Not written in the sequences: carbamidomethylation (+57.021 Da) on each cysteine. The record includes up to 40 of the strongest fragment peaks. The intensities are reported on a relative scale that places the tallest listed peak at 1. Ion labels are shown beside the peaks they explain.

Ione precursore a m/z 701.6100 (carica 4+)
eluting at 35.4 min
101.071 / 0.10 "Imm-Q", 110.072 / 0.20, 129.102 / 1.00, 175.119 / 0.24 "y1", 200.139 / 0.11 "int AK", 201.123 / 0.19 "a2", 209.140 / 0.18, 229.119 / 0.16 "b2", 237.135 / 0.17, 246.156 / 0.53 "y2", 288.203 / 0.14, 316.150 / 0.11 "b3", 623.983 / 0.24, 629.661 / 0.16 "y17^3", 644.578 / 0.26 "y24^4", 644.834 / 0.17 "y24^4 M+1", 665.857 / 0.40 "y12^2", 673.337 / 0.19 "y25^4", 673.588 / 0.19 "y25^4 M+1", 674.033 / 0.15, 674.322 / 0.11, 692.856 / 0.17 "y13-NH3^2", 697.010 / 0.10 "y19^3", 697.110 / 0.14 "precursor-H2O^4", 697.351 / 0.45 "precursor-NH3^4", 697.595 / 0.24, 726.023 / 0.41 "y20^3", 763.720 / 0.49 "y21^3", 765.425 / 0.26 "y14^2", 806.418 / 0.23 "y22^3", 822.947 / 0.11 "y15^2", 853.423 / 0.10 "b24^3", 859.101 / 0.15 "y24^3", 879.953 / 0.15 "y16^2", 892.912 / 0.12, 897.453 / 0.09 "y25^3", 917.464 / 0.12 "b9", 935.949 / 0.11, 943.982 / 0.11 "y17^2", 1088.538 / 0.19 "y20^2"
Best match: LDSAKLSSDQNDKAASAAREELKEAR
Confidence: 99%
PTMs: none
Protein: Lamin-B2 (LMNB2, Q03252)
Position in protein: 286-311
Protein's organism: Homo sapiens
Observed mass: 2802.411 Da

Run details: The sample under study is from Homo sapiens. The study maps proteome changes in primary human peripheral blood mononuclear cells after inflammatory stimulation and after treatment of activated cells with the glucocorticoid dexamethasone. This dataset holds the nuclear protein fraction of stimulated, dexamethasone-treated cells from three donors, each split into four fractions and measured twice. Recorded for this sample: material: peripheral blood mononuclear cells; treatment: inflammatory stimulation plus dexamethasone; extract: nuclear proteins; method: Q Exactive LC-MS/MS. Protease for the digest: trypsin. Peptide fragmentation: HCD.